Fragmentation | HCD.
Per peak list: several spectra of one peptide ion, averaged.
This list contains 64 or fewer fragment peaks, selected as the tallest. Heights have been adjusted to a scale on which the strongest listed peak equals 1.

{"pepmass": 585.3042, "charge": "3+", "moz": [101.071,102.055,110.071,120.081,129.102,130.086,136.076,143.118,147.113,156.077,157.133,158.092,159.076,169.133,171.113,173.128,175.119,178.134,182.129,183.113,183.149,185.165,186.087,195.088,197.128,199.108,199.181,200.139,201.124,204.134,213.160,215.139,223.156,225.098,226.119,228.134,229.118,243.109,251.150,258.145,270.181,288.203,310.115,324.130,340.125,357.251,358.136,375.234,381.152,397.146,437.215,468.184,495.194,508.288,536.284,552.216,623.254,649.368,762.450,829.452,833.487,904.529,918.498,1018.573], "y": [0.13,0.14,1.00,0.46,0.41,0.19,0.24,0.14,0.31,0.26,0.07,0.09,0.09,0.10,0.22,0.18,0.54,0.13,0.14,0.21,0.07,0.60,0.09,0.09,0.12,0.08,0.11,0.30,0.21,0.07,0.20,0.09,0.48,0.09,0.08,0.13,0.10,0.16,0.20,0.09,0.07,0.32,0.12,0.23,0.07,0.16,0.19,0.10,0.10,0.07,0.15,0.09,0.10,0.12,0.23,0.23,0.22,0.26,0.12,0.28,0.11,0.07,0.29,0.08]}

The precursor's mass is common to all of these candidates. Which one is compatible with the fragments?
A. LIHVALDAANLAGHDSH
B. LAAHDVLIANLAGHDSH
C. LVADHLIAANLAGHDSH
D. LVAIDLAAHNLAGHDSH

The answer is C. Ion types: b and y; matched: 10 for A, 9 for B, 13 for C and 9 for D.

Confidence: 99%
Fragment assignments: 110.071 = Imm-H | 156.077 = y1+ | 185.165 = a2+ | 213.160 = b2+ | 225.098 = y2-H2O+ | 243.109 = y2+ | 310.115 = int(GHD) | 324.130 = int(ADH) | 340.125 = y3-H2O+ | 358.136 = y3+ | 381.152 = int(AGHD) | 397.146 = int(GHDS) | 437.215 = int(ADHL) | 495.194 = y4+ | 508.288 = a5+ | 536.284 = b5+ | 552.216 = y5+ | 623.254 = y6+ | 649.368 = b6+ | 762.450 = b7+ | 833.487 = b8+ | 904.529 = b9+ | 1018.573 = b10+